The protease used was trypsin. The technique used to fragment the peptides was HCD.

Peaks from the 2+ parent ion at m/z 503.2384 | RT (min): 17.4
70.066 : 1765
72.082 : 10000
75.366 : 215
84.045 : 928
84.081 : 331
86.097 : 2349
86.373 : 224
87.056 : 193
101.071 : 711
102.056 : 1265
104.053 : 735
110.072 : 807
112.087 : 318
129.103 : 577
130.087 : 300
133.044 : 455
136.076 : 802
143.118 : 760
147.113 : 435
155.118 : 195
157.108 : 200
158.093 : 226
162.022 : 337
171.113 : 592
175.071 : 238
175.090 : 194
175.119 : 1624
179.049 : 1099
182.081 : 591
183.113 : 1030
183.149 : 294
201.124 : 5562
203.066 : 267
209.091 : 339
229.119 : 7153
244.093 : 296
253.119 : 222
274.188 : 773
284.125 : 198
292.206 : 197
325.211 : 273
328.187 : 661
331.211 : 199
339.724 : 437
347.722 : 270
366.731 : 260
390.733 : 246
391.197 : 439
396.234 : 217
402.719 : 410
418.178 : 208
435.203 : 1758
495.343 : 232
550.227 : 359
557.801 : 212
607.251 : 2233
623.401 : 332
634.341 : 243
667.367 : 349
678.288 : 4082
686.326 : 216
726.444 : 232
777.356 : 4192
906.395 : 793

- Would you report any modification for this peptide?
  No reportable modification.

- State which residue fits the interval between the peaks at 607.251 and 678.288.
  Spacing 71.037 -> alanine (A), residue mass 71.037.

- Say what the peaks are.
  - 175.119: y1 +R
- 435.203: y3 +ME
- 550.227: y4 +D
- 607.251: y5 +G
- 678.288: y6 +A
- 777.356: y7 +V
- 906.395: y8 +E
- 229.119: b2 +VE
- 328.187: b3 +V
- 157.108: y1-H2O
- 158.093: y1-NH3
- 418.178: y3-NH3
- 201.124: a2
- 143.118: internal VA-CO
- 171.113: internal VA
- 244.093: internal AGD
- 72.082: immonium V
- 84.045: immonium E-H2O
- 102.056: immonium E
- 104.053: immonium M
- 112.087: immonium R-NH3

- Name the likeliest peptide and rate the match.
  VEVAGDMER
Match probability: 99%

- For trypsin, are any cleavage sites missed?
  No missed cleavages.